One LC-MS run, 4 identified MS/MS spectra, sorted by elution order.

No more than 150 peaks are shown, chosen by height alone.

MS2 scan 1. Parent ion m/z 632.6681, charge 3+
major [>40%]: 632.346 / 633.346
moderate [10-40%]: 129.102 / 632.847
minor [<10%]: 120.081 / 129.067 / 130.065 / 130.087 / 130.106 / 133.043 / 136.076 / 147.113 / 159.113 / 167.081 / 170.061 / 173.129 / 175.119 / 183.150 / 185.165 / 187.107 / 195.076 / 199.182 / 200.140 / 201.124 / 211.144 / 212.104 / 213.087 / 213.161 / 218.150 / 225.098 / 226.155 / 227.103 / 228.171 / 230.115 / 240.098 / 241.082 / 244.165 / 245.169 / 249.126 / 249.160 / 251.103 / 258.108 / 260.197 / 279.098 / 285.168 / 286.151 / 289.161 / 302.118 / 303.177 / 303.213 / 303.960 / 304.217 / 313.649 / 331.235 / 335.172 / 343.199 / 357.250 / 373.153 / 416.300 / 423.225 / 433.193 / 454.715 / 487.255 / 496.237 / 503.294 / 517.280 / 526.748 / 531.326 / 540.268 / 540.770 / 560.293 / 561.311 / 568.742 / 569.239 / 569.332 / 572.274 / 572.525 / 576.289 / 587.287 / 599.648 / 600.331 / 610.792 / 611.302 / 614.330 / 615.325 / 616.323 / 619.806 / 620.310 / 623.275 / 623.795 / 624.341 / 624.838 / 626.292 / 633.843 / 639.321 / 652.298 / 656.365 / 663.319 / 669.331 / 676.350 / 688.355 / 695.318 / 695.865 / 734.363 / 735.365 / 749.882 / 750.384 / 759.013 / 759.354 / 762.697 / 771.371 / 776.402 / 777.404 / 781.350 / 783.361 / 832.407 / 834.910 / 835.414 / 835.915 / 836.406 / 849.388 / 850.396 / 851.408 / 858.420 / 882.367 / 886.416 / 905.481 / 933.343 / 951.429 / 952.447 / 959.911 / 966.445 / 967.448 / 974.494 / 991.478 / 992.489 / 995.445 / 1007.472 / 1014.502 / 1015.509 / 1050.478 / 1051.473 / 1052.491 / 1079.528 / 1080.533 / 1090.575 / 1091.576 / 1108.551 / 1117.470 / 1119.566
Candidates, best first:
- VKDYISAKPLEMSSEAK | 0.99
Modified residues: none
Chemical formula: C83H138N20O28S
Bonds covered: 10 of 16
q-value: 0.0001
Interpreted peaks:
y1-H2O: 129.102
y1-NH3: 130.087
y1-H2O 13C: 130.106
imm Y: 136.076
y1: 147.113
y2-H2O: 200.140
y2-NH3: 201.124
b2-NH3: 211.144
y2: 218.150
b2: 228.171
b3: 343.199
y9^2: 496.237
y10^2: 560.293
y11-NH3^2: 587.287
b11-NH3^2: 614.330
y12^2: 639.321
y6: 652.298
y13^2: 695.865
y7: 781.350
y15^2: 834.910
y15^2 13C: 835.414
y15^2 13C2: 835.915
y9: 991.478
y9 13C: 992.489
y10: 1119.566
Probably co-isolated: RLYWDDLKR, charge 2, m/z 632.85; its peaks: y1 175.119, y2 303.213, y3 416.300, y4 531.326, b5 734.363, b6 849.388, b8 1090.575

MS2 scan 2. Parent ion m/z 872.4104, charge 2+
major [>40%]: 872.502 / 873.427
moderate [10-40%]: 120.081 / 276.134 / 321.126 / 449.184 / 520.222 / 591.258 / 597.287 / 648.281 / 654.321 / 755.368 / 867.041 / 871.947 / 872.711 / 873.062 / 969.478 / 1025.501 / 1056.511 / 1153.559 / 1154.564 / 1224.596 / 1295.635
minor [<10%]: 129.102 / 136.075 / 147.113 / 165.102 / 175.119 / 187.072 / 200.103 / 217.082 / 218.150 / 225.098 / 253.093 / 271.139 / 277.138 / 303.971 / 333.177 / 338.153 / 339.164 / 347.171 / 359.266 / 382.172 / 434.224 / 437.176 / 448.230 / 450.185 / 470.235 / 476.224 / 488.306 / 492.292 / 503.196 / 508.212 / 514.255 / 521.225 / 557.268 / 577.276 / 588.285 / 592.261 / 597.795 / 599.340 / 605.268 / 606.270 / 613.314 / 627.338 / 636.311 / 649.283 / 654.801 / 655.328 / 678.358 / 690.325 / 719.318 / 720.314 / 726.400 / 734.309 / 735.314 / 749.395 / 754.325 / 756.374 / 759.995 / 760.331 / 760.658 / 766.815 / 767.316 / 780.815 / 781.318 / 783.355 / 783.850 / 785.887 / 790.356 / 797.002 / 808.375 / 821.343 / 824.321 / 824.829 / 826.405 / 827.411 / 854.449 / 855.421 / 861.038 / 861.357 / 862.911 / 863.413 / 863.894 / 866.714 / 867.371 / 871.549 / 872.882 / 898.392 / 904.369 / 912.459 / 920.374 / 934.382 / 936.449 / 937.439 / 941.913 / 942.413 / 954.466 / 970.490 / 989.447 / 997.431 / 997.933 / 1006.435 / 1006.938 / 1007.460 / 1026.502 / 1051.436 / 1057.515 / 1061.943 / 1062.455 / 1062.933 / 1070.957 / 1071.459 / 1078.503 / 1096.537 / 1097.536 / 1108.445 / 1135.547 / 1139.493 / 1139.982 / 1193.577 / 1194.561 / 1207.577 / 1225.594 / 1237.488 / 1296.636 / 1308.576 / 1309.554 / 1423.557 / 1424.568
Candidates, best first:
- [+42.0106]-MFQAAGAAQATPSHDAK | 0.99
Modified residues: acetylation on the N-terminus
Chemical formula: C74H114N22O25S
Bonds covered: 16 of 16
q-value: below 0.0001
Interpreted peaks:
imm F: 120.081
y1-H2O: 129.102
y1: 147.113
int(DA): 187.072
int(QA): 200.103
y2: 218.150
int(SH): 225.098
int(HD): 253.093
int(QAA): 271.139
int(FQ): 276.134
int(FQ) 13C: 277.138
b2: 321.126
y3: 333.177
int(FQA): 347.171
int(PSHD): 437.176
b3: 449.184
b3 13C: 450.185
y4: 470.235
b4-NH3: 503.196
int(PSHDA): 508.212
b4: 520.222
b4 13C: 521.225
y5: 557.268
b5: 591.258
b5 13C: 592.261
y6-H2O: 636.311
b6: 648.281
b6 13C: 649.283
y6: 654.321
y6 13C: 655.328
b7: 719.318
y7: 755.368
y7 13C: 756.374
y16^2: 785.887
b8: 790.356
y8: 826.405
y8 13C: 827.411
prec-NH3^2: 863.894
y9-H2O: 936.449
y9-NH3: 937.439
y9: 954.466
b10: 989.447
y10: 1025.501
y10 13C: 1026.502
y11: 1096.537
y11 13C: 1097.536
y12-H2O: 1135.547
y12: 1153.559
y12 13C: 1154.564
y13-NH3: 1207.577
y13: 1224.596
y13 13C: 1225.594
y14: 1295.635
y14 13C: 1296.636

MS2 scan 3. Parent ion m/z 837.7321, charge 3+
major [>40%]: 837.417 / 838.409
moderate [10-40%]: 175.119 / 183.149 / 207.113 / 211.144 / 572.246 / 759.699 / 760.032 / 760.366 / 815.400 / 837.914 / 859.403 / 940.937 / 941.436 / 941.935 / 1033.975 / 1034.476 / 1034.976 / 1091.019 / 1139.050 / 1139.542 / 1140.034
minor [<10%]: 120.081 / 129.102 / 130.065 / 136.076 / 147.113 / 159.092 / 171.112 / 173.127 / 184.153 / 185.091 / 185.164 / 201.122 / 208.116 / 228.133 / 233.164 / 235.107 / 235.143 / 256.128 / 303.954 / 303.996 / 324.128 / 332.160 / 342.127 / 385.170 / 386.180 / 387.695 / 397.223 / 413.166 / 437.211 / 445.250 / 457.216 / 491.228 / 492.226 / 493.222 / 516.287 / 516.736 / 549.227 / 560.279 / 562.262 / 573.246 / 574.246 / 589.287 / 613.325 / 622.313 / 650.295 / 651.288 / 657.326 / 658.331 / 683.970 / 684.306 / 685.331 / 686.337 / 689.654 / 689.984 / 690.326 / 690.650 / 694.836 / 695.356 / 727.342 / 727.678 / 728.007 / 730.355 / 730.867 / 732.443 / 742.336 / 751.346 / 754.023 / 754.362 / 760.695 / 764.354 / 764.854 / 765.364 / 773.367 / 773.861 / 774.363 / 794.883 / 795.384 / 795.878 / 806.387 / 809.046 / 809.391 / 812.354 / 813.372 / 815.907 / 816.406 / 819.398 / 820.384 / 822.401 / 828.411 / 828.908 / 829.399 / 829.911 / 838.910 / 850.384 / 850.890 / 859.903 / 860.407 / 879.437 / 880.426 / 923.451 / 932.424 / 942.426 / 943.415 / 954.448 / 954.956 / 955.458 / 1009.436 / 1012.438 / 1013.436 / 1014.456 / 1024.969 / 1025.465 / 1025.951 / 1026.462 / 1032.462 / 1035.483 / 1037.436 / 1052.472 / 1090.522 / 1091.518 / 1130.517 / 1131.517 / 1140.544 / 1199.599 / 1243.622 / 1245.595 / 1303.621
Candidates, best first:
- SFPLWYEEALKDEEERAQDR | 0.99
Modified residues: none
Chemical formula: C111H163N29O38
Bonds covered: 11 of 19
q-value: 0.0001
Interpreted peaks:
imm F: 120.081
imm Y: 136.076
imm W: 159.092
y1: 175.119
int(PL-CO): 183.149
int(PL-CO) 13C: 184.153
a2: 207.113
a2 13C: 208.116
int(PL): 211.144
b2: 235.107
b3: 332.160
y6^2: 387.695
int(PLW): 397.223
b4: 445.250
y8^2: 516.736
b5-H2O: 613.325
y11^2: 694.836
y17^3: 727.342
y17^3 13C: 727.678
y17^3 13C2: 728.007
y12^2: 730.355
y18^3: 759.699
y18^3 13C: 760.032
y18^3 13C2: 760.366
y18^3 13C3: 760.695
y13^2: 794.883
y13^2 13C: 795.384
y14-H2O^2: 850.384
y14-H2O^2 13C: 850.890
y14^2: 859.403
y14^2 13C: 859.903
y14^2 13C2: 860.407
y15-NH3^2: 932.424
y15^2: 940.937
y15^2 13C: 941.436
y15^2 13C2: 941.935
y8-H2O: 1014.456
y16-H2O^2: 1024.969
y16-NH3^2: 1025.465
y8: 1032.462
y16^2: 1033.975
y16^2 13C: 1034.476
y16^2 13C2: 1034.976
y16^2 13C3: 1035.483
b8: 1052.472
y17^2: 1090.522
y17^2 13C: 1091.019
y17^2 13C2: 1091.518
y18-NH3^2: 1130.517
y18^2: 1139.050
y18^2 13C: 1139.542

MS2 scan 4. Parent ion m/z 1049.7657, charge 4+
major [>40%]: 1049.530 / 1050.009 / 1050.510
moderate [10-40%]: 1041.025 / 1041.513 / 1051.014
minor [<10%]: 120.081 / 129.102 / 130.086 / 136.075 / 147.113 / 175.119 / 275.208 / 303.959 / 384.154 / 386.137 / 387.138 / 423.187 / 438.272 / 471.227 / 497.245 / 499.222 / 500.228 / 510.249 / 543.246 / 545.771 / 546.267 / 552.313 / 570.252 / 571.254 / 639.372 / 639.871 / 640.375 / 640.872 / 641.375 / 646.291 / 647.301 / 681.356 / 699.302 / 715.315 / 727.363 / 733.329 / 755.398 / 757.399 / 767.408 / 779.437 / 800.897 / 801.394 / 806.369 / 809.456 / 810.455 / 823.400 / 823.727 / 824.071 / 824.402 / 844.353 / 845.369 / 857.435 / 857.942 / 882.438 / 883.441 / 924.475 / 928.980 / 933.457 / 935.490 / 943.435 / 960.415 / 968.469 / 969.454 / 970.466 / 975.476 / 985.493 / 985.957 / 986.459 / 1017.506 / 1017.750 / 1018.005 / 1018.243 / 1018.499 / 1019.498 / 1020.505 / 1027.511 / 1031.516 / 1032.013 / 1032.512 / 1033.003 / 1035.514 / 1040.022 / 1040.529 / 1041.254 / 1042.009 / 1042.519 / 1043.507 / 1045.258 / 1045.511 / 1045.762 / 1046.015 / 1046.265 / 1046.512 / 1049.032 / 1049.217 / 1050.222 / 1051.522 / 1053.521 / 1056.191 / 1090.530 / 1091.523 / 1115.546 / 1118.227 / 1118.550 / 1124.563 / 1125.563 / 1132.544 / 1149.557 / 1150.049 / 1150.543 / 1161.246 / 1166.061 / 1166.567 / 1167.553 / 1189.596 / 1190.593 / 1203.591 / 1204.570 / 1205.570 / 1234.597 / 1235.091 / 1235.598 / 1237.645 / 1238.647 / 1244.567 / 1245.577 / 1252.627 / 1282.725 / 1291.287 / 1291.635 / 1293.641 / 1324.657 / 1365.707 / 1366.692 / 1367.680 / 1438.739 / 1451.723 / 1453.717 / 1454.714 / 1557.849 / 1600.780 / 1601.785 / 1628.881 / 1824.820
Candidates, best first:
- EPVDFEQWIEKDLVHTEGQLQNEEIVAHDGSATYLR | 0.90
Modified residues: none
Chemical formula: C185H279N49O63
Bonds covered: 15 of 35
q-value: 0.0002
Interpreted peaks:
imm F: 120.081
imm Y: 136.075
y1: 175.119
b4-H2O: 423.187
y9^2: 510.249
y10^2: 545.771
y4: 552.313
b5-H2O: 570.252
b6-H2O: 699.302
y7: 767.408
y22^3: 823.400
y22^3 13C: 823.727
b7: 845.369
y8: 882.438
y8 13C: 883.441
b15^2: 933.457
y33^4: 968.469
b16-NH3^2: 975.476
y35^4: 1017.506
y35^4 13C: 1017.750
y35^4 13C2: 1018.005
y9: 1019.498
y9 13C: 1020.505
prec-H2O^4: 1045.258
prec-NH3^4: 1045.511
prec-NH3^4 13C: 1045.762
prec-NH3^4 13C2: 1046.015
prec-NH3^4 13C3: 1046.265
y10: 1090.530
y20^2: 1115.546
b19-NH3^2: 1132.544
y21^2: 1166.061
y21^2 13C: 1166.567
y11: 1189.596
y11 13C: 1190.593
y31^3: 1203.591
y22^2: 1234.597
y22^2 13C: 1235.091
y22^2 13C2: 1235.598
y32^3: 1252.627
y26-NH3^2: 1453.717

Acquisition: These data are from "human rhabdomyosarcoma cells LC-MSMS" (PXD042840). Sample organism: Homo sapiens. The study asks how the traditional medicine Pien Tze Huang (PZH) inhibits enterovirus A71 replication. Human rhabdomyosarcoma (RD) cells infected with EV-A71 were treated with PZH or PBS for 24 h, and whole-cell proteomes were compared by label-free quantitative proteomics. Sample details: run type: blank. Protein cleavage by trypsin. Mass spectrometer: Q Exactive HF. Fragmentation method: HCD.